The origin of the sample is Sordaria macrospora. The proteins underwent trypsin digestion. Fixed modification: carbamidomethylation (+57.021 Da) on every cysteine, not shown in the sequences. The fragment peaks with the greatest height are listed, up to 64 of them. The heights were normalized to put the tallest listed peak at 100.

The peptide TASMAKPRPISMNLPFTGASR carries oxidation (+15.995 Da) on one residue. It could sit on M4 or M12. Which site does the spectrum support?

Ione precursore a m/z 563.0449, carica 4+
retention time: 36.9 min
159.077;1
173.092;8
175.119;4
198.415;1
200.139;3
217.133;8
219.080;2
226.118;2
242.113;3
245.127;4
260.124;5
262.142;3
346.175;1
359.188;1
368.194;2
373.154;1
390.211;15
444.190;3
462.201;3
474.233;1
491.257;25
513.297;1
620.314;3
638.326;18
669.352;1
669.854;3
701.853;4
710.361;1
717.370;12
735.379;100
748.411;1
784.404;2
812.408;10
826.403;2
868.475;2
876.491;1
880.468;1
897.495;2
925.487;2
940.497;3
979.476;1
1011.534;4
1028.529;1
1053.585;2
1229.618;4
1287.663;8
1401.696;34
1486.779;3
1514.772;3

When tested against b5+ at 462.201, b9+ at 940.497 and b10+ at 1053.585, the placement at M12 holds and the placement at M4 does not. The modification resides on M12; written in full, TASMAKPRPISM[Oxidation]NLPFTGASR.

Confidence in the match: secure
Annotated peaks: [(159.077, "internal-AS"), (173.092, "b2+"), (175.119, "y1+"), (200.139, "internal-AK"), (219.080, "internal-SM"), (242.113, "b3-H2O+"), (245.127, "y2-NH3+"), (260.124, "b3+"), (346.175, "internal-PFT"), (359.188, "y7-H2O++"), (368.194, "y7++"), (373.154, "b4-H2O+"), (390.211, "y4+"), (444.190, "b5-H2O+"), (462.201, "b5+"), (474.233, "y5-NH3+"), (491.257, "y5+"), (620.314, "y6-H2O+"), (638.326, "y6+"), (717.370, "y7-H2O+"), (735.379, "y7+"), (940.497, "b9+"), (1053.585, "b10+"), (1287.663, "b12+"), (1401.696, "b13+"), (1486.779, "a14+"), (1514.772, "b14+")]